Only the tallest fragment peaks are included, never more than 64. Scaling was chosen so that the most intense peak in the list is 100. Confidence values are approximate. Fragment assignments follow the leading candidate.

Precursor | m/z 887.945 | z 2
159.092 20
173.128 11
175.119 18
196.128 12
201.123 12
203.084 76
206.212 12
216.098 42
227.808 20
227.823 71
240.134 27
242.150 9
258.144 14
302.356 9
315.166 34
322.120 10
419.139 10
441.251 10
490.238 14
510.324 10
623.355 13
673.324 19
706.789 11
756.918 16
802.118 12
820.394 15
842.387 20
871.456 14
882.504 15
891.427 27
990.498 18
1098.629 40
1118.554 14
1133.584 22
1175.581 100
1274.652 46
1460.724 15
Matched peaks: 175.119 y1, 673.324 y6, 820.394 y7, 891.427 y8, 990.498 y9, 1118.554 y11, 1175.581 y12, 1274.652 y13, 1460.724 y14, 216.098 b2, 315.166 b3, 242.150 int. AVA, 159.092 imm. W
Likeliest peptide: TNVWVGGAVAFGPTNER
ID confidence: 99%
Formula: C79H119N23O24 | Calculated mass: 1773.8798 Da | Bonds covered: 10 of 16 | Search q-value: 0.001 | Protein: Large ribosomal subunit protein uL4 (rplD, Q9PLX2) | Protein positions: 78-94 | Species: Campylobacter jejuni | Neutral mass: 1773.875 Da

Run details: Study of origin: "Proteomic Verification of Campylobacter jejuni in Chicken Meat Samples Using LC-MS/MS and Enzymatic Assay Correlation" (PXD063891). The sample comes from Campylobacter jejuni. Digestion was done with trypsin. Instrument: Orbitrap Exploris 240.